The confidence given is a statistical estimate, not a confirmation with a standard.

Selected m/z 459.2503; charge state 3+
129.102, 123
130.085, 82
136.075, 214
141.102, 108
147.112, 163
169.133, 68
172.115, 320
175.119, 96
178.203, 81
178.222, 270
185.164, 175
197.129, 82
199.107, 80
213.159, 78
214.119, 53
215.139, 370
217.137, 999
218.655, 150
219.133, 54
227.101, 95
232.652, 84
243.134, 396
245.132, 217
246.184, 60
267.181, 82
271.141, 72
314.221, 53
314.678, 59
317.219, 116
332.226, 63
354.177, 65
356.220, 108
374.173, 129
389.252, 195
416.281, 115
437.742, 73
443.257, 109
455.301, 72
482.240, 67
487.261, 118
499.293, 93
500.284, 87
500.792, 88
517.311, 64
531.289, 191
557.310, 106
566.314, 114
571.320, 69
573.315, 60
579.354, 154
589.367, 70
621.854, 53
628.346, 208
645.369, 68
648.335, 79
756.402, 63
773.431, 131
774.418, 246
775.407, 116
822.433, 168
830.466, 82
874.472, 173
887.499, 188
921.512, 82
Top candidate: MLSGLTK(+114.04)DLQR
Estimated probability: 98%
Modifications: a diglycine remnant of ubiquitin on K7; Elemental formula: C57H102N18O19S; Cleavages seen: 5 of 10; Neutral mass: 1374.729 Da; Residues whose order the peaks leave open: M1-L2, S3-L5, D8-Q10
Peak labels: 217.137 a2; 245.132 b2; 531.289 y4; 874.472 y6; 773.431 y5; 566.314 y9++; 557.310 y9-H2O++; 175.119 y1; 437.742 y6++; 756.402 y5-NH3

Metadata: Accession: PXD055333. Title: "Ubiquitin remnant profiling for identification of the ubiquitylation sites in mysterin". This sample is of Homo sapiens origin. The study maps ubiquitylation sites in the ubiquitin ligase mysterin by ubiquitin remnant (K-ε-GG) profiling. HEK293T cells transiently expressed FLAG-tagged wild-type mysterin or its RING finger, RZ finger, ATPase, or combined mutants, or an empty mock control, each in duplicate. Conditions of this sample: strain: HEK293T; material: cells; extract: K-ε-GG ubiquitin remnant peptide enrichment. Digested with trypsin. Instrument = Orbitrap Fusion Lumos; fragmentation = HCD.